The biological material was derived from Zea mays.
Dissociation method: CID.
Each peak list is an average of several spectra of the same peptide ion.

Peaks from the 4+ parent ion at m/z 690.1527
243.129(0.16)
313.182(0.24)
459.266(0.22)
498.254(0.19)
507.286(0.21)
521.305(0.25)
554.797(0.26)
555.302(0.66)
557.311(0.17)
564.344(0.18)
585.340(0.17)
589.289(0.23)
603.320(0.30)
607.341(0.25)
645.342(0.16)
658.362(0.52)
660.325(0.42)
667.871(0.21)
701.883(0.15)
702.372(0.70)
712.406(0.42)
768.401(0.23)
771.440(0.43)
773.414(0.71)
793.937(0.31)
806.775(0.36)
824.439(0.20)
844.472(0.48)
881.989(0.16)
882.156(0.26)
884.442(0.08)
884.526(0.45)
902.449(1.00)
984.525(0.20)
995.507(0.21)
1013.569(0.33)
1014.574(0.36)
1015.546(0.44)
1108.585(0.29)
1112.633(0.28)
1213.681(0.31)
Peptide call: ILLVTIHHMIYPITVEILHQVFK
ID confidence: confident
Runners-up: none
Formula: C133H213N31O30S
Intensity explained: 49%
Bonds covered: 14 of 22
Order not shown by the fragments: V4-I6, H8-I10, P12-I13, Q20-K23
Ions assigned: y4 at 521.305; y5 at 658.362; y6 at 771.440; y7 at 884.526; y8 at 1013.569; y8++ at 507.286; y9 at 1112.633; y10 at 1213.681; y10++ at 607.341; y12++ at 712.406; y13++ at 793.937; y16++ at 984.525; y17+++ at 702.372; y20+++ at 806.775; y21+++ at 844.472; y22+++ at 882.156; b11++ at 667.871; EI internal at 243.129; y8 isotope at 1014.574